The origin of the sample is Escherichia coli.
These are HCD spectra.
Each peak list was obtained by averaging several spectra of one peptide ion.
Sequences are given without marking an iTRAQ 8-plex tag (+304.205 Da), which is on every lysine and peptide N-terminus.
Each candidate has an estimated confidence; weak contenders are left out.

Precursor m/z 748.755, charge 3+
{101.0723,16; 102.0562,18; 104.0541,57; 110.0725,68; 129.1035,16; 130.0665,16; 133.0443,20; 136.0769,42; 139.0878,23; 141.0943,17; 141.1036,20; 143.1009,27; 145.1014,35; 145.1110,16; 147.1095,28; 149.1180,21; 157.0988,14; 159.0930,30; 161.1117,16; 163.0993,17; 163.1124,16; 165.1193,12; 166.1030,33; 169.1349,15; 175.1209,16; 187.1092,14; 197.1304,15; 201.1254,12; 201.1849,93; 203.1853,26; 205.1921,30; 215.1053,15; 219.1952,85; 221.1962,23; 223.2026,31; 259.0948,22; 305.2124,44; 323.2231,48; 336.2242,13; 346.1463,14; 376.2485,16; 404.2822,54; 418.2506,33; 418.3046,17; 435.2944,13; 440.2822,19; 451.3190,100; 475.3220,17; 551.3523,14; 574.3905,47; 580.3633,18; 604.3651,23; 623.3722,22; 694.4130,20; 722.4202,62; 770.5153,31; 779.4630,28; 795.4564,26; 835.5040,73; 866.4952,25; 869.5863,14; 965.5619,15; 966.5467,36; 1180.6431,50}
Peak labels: 102.0562: E immonium; 104.0541: M immonium; 305.2124: whole tag; 346.1463: int(MVD); 404.2822: b1; 451.3190: y1; 551.3523: b2; 580.3633: y2; 694.4130: y3; 722.4202: b4; 795.4564: y4; 835.5040: b5; 866.4952: y5; 965.5619: y6; 966.5467: b6; 1180.6431: b8
First choice: VFGNLMVDVVATNEK (0.99)
Modifications: only the fixed ones; Backbone bonds with an ion: 12 of 14; Species: Escherichia coli; Stretches of unproven order: G3-N4, V7-D8